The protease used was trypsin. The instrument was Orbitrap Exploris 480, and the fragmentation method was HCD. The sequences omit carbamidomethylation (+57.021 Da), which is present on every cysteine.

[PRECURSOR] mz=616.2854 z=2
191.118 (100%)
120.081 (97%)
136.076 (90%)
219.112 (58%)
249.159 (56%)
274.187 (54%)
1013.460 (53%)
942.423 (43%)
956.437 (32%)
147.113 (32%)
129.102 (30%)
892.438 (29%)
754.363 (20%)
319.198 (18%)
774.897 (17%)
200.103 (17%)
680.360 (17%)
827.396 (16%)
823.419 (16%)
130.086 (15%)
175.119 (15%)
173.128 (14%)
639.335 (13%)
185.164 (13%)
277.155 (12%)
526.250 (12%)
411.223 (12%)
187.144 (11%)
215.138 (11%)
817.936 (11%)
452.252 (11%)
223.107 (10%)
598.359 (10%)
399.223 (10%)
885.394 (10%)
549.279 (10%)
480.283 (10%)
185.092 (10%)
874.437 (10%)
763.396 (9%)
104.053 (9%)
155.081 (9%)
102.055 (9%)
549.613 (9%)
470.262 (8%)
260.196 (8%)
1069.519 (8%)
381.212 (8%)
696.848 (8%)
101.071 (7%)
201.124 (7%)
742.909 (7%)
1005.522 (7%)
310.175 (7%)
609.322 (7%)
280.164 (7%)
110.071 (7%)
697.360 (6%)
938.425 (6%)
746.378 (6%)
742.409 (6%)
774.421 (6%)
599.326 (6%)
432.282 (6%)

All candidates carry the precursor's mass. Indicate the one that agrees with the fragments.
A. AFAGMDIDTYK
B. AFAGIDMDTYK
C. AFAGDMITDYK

A = AFAGMDIDTYK. Counting the matched b and y ions gives 10 for A, 8 for B and 8 for C.

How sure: 99%
Assignments: 147.113 y1 | 310.175 y2 | 411.223 y3 | 526.250 y4 | 639.335 y5 | 754.363 y6 | 885.394 y7 | 942.423 y8 | 1013.460 y9 | 219.112 b2 | 129.102 y1-H2O | 130.086 y1-NH3 | 191.118 a2 | 104.053 immonium M | 120.081 immonium F | 136.076 immonium Y
Another precursor seems to contribute: YLEM[+15.9949]AEGYIK [z=2] - 260.196 y2 | 277.155 b2 | 480.283 y4 | 609.322 y5 | 680.360 y6 | 827.396 y7 | 956.437 y8 | 1069.519 y9